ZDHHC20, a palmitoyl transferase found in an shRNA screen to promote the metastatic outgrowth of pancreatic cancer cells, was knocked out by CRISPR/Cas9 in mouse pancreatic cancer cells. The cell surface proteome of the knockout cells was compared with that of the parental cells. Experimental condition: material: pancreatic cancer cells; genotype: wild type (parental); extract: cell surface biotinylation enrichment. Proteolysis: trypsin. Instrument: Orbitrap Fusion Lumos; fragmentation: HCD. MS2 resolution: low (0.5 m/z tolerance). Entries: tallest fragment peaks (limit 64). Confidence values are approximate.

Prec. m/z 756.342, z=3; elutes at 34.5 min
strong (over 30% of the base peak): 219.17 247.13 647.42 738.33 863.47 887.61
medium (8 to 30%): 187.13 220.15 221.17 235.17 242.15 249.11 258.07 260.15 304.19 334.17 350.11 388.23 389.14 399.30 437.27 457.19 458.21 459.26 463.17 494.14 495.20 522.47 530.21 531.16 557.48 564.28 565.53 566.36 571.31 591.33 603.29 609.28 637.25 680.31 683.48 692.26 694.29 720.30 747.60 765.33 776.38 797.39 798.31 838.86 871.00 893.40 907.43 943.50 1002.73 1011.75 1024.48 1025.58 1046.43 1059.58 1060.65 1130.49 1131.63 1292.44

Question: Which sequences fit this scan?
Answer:
1. NRDAPEGGFDAIMQATVCDEK - almost certain, 99%

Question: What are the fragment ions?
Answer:
494.14  y4
694.29  y6
765.33  y7
893.40  y8
1024.48  y9
457.19  b4
797.39  b8
399.30  b8^2
1059.58  b10
530.21  b10^2
1130.49  b11
887.61  b17^2
1060.65  b10 13C
1131.63  b11 13C